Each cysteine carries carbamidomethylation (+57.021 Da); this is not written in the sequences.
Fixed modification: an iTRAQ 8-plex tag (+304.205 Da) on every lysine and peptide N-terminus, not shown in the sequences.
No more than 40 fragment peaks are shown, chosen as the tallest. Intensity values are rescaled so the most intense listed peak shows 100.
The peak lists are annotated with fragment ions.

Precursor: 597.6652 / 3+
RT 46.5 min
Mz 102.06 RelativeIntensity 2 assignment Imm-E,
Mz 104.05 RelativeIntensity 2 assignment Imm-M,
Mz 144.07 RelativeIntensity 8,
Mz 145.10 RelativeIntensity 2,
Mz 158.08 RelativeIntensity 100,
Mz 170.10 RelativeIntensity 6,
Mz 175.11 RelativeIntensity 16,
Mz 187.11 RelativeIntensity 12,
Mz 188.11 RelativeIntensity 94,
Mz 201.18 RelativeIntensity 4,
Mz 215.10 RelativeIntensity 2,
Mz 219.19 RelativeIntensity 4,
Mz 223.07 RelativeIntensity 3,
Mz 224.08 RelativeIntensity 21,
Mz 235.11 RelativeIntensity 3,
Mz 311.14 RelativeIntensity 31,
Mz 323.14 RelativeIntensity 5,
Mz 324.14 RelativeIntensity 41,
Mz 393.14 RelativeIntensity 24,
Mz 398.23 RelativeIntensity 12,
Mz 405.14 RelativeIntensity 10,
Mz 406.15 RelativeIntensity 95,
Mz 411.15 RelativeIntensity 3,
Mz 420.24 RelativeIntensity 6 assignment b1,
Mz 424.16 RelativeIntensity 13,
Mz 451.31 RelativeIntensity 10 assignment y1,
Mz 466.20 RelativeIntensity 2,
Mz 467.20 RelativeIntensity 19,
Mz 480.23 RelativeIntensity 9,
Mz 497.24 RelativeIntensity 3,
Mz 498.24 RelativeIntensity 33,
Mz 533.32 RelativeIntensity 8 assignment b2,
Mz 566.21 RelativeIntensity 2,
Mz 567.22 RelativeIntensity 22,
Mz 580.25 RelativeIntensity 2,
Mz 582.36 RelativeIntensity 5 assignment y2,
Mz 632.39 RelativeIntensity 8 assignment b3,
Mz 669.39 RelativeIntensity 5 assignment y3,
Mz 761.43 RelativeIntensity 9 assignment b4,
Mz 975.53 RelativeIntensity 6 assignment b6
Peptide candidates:
1. DLVEVDFSMK | 90%
Modifications: only the fixed ones
Molecular formula: C66[13C]14H131N17[15N]2O24S
Backbone bonds with an ion: 8 of 9
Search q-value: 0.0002
Protein match: Lipid scramblase CLPTM1L (C7M84_022219, A0A423U7C1)
Residues: 182-191
Protein's organism: Penaeus vannamei
Observed mass: 1789.974 Da

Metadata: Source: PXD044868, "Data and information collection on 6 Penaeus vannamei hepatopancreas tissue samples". Biological source: Penaeus vannamei. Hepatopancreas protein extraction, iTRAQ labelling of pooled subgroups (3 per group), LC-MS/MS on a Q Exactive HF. Sample conditions: material: hepatopancreas; treatment: white spot syndrome virus infection; time: 12 h post infection. Protease: trypsin. What were the spectra measured on? Q Exactive HF.